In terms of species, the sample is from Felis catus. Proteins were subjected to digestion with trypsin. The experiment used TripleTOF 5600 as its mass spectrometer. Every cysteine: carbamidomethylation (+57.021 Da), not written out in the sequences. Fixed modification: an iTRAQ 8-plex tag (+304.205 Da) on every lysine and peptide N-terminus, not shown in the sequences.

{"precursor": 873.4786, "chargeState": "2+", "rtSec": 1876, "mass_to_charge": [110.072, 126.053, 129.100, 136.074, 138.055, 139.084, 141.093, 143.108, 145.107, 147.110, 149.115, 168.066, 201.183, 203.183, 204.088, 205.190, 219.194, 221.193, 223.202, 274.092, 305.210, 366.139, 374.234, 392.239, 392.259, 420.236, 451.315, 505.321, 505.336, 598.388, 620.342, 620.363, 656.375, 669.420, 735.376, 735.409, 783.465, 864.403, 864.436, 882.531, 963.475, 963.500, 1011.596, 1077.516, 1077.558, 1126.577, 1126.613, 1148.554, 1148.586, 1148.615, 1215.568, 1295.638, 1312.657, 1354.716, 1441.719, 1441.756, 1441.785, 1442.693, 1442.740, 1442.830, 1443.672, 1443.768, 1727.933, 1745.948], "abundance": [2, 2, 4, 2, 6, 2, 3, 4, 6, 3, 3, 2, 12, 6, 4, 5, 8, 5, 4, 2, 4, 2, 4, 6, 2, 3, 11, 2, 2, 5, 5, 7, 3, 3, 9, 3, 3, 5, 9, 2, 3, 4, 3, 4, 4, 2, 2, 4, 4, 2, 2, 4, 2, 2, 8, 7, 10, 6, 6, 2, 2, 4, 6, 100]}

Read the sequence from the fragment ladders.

The precursor at m/z 873.4786, charge 2+, has a neutral mass of 1744.943 Da.

y-ion series, C-terminus onward, starting at 19.018 (water plus a proton):
y1 451.315: +432.297 = K(+304.21)
y2 598.388: +147.073 = F
y3 669.420: +71.032 = A
y4 783.465: +114.045 = N
y5 882.531: +99.066 = V
y7 1126.613: +244.082 = possibly D + E, or M(+15.99) + P (order not shown)
y9 1354.716: +228.103 = possibly D + L/I, or E + V, or M + P, or N + N (order not shown)
Step from the final y ion to the whole peptide (MH+): 391.23 = S with the terminal +304.21

b series, reading in from the N-terminus, initial value a proton (1.007):
b1 392.239: +391.232 = S with the terminal +304.21
b2 505.321: +113.082 = L/I
b3 620.363: +115.042 = D
b4 735.376: +115.013 = D
b5 864.436: +129.060 = E
b6 963.500: +99.064 = V
b8 1148.586: +185.086 = possibly A + N, or G + Q (order not shown)
b9 1295.638: +147.052 = F
The last b ion falls 432.30 short of MH+ minus water, which corresponds to K(+304.21)

The assignment is SLDDEVNAFK, and calculation gives its mass as 1744.946 Da. The masses do not tell L from I, so that choice is not read from the ladders.

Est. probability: 0.99
Labelled peaks:
y(1) +K: 451.315
y(2) +F: 598.388
y(3) +A: 669.420
y(4) +N: 783.465
y(5) +V: 882.531
y(6) +E: 1011.596
y(7) +D: 1126.613
y(9) +LD: 1354.716
b(1) +S: 392.239
b(2) +L: 505.321
b(3) +D: 620.363
b(4) +D: 735.376
b(5) +E: 864.436
b(6) +V: 963.500
b(7) +N: 1077.516
b(8) +A: 1148.586
b(9) +F: 1295.638
parent: 1745.948
tag ion: 305.210